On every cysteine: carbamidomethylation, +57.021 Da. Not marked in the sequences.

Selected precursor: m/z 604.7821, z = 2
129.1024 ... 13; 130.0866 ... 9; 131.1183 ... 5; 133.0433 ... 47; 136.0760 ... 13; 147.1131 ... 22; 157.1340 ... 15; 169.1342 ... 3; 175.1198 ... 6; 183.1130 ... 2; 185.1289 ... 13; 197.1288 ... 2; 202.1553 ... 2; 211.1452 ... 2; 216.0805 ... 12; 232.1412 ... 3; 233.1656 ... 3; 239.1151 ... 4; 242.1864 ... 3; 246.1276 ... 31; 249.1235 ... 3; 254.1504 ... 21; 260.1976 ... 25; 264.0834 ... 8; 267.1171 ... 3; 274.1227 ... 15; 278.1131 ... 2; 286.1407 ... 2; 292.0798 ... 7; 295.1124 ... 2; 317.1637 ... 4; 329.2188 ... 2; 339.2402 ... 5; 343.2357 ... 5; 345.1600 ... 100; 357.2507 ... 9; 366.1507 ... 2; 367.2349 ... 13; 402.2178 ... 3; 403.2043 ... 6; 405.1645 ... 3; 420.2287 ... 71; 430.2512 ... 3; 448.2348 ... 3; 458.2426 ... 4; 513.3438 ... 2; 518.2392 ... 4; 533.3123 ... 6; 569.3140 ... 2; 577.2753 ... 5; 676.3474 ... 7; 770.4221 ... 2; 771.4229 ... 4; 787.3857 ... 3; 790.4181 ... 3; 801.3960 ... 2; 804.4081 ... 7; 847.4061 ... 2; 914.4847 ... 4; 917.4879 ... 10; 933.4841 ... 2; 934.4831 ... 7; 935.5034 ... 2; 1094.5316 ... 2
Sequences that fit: {"CMLQVEICR": 0.99}
Mods: only the fixed ones
Formula: C48H85N15O15S3
Calculated mass: 1207.5512 Da
Mass error: -1.3 ppm
Share of listed intensity explained: 17%
Measured neutral mass: 1207.550 Da
Matched peaks: 133.0433 is a1, 175.1198 is y1, 264.0834 is a2, 292.0798 is b2, 405.1645 is b3, 448.2348 is y3, 577.2753 is y4, 676.3474 is y5, 787.3857 is y6-NH3, 804.4081 is y6, 917.4879 is y7

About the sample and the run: The analysed material came from Bombyx mori. Recorded for this sample: material: whole animal; time: pupa, day 3 post-pupation; stage: pupa. Proteins were subjected to digestion with trypsin. The fragmentation method was HCD, and the measurements were made on Orbitrap Exploris 480.